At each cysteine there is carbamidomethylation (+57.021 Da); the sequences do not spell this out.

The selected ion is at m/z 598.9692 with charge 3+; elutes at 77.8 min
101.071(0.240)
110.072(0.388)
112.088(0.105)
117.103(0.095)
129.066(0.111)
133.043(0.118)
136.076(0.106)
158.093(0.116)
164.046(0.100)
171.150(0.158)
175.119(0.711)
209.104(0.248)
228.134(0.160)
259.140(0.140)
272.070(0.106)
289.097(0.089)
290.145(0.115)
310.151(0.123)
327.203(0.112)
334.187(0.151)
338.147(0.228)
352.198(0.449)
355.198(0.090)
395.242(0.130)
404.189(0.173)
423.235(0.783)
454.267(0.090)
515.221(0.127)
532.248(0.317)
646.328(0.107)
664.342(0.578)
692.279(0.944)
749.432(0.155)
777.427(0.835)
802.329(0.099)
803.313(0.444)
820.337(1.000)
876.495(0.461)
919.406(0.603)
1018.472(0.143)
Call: ITHAPSGIVVQCQNDR
Confidence in the match: 99%
Lower-ranked matches: none close
Modified residues: only the fixed ones
Molecular formula: C74H123N25O25S
Monoisotopic mass: 1793.8843 Da
Precursor error: +0.8 ppm
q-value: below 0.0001
Taxon: Bordetella bronchiseptica
What each peak is:
| m/z | ion |
|---|---|
| 101.071 | Imm-Q |
| 110.072 | Imm-H |
| 112.088 | Imm-R-NH3 |
| 133.043 | Imm-C(cam) |
| 158.093 | y1-NH3 |
| 175.119 | y1 |
| 209.104 | HA internal |
| 228.134 | VQ internal |
| 289.097 | QC internal |
| 290.145 | y2 |
| 310.151 | THA internal |
| 327.203 | VVQ internal |
| 334.187 | b3-H2O |
| 352.198 | b3 |
| 355.198 | PSGI internal |
| 395.242 | a4 |
| 404.189 | y3 |
| 423.235 | b4 |
| 454.267 | PSGIV internal |
| 515.221 | y4-NH3 |
| 532.248 | y4 |
| 646.328 | b7-H2O |
| 664.342 | b7 |
| 692.279 | y5 |
| 749.432 | a8 |
| 777.427 | b8 |
| 802.329 | y6-H2O |
| 803.313 | y6-NH3 |
| 820.337 | y6 |
| 876.495 | b9 |
| 919.406 | y7 |
| 1018.472 | y8 |

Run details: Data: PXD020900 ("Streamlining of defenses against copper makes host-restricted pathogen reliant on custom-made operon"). Taxonomy: Bordetella bronchiseptica. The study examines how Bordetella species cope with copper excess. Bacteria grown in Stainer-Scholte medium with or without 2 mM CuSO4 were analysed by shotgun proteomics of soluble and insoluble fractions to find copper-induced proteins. Recorded for this sample: material: cells; medium: Stainer-Scholte medium. Digestion of the proteins employed trypsin. MS/MS acquired on Q Exactive.